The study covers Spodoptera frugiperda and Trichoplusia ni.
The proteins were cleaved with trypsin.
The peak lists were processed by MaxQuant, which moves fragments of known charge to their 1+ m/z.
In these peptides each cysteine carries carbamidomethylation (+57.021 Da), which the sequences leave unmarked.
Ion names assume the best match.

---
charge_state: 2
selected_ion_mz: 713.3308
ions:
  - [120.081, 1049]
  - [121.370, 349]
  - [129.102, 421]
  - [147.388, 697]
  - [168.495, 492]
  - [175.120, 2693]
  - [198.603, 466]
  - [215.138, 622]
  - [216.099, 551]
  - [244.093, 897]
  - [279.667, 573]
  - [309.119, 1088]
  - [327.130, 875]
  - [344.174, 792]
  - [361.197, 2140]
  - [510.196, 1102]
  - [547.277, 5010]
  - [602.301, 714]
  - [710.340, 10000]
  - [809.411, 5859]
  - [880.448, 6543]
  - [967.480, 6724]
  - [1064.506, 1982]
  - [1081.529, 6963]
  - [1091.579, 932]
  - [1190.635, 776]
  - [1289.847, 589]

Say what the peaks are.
[(175.120, "y1"), (216.099, "internal-SQ"), (327.130, "b3-H2O"), (344.174, "y2-NH3"), (361.197, "y2"), (547.277, "y3"), (710.340, "y4"), (809.411, "y5"), (880.448, "y6"), (967.480, "y7"), (1064.506, "y8-NH3"), (1081.529, "y8")]

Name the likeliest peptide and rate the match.
- ESQNSAVYWWR (prob. 99%)